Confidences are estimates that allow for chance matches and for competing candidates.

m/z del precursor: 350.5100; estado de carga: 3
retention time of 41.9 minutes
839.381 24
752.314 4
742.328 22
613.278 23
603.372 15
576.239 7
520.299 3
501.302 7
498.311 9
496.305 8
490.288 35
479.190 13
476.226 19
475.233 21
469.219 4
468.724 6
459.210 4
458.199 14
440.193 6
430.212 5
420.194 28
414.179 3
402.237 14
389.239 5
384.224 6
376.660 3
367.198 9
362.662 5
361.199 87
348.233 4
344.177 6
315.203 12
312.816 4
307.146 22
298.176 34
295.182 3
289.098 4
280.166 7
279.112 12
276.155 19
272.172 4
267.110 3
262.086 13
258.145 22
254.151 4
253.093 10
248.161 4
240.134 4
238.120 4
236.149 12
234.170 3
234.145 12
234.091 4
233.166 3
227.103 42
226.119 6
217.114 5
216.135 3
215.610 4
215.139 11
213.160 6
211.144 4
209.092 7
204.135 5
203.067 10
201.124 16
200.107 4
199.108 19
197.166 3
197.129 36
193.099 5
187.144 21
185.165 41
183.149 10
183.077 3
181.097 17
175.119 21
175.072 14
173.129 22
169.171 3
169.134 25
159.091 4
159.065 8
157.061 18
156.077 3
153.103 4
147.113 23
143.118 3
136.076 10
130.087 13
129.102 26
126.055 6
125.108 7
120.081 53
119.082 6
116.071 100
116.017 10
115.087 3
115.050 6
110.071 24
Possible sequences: {"LPPEHDWR": "confident"}
Explained intensity: 22%
Peak assignments: 110.071 -> imm H, 159.091 -> imm W, 175.119 -> y1, 183.149 -> a2, 211.144 -> b2, 307.146 -> y4^2, 312.816 -> y7^3, 361.199 -> y2, 362.662 -> y5-H2O^2, 420.194 -> y6^2, 468.724 -> y7^2, 476.226 -> y3, 479.190 -> internal-PEHD, 576.239 -> internal-PPEHD, 742.328 -> y5, 839.381 -> y6

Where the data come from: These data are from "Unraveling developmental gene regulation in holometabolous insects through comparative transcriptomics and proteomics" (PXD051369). Taxon: Bombyx mori. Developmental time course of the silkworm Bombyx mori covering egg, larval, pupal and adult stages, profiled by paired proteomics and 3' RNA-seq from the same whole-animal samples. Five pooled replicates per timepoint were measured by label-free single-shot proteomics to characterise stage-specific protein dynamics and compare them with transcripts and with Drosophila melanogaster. Protease for the digest: trypsin. Mass spectrometer Orbitrap Exploris 480, fragmentation HCD.